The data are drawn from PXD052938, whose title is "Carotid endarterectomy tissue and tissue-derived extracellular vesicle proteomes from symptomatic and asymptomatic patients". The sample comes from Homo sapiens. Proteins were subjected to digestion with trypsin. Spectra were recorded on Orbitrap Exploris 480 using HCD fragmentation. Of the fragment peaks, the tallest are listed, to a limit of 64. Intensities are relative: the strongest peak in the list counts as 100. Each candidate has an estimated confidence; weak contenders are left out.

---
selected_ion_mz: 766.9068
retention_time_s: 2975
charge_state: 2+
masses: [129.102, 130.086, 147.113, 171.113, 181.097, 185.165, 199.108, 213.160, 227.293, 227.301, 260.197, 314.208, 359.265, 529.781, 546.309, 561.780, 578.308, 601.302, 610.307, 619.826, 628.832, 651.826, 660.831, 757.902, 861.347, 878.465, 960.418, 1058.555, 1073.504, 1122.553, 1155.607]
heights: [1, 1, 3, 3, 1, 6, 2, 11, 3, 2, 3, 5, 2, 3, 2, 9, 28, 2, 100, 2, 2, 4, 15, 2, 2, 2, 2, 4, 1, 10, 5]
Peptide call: VLTPPM(+15.99)GTVM(+15.99)DVLK
Conf.: 99%
Elemental formula: C67H117N15O21S2
Backbone bonds with an ion: 7 of 13
Source protein: Transforming growth factor-beta-induced protein ig-h3 (TGFBI, Q15582)
Species: Homo sapiens
Neutral mass: 1531.799 Da
Order not fixed by the main ion series: V1-L2, P5-M6, G7-D11
Interpreted peaks:
ion	m/z
y(1)+	147.113
y(2)+	260.197
y(3)+	359.265
y(8)+	878.465
y(10)+	1122.553
y(10)++	561.780
y(11)++	610.307
y(12)++	660.831
b(2)+	213.160
b(3)+	314.208
y(1)-H2O+	129.102
y(1)-NH3+	130.086
y(10)-CH4SO+	1058.555
y(10)-CH4SO++	529.781
y(11)-CH4SO+	1155.607
y(11)-CH4SO++	578.308
y(11)-H2O++	601.302
y(12)-CH4SO++	628.832
y(12)-H2O++	651.826
a(2)+	185.165
precursor-H2O++	757.902
int. TP-CO	171.113
int. TP-H2O	181.097
int. TP	199.108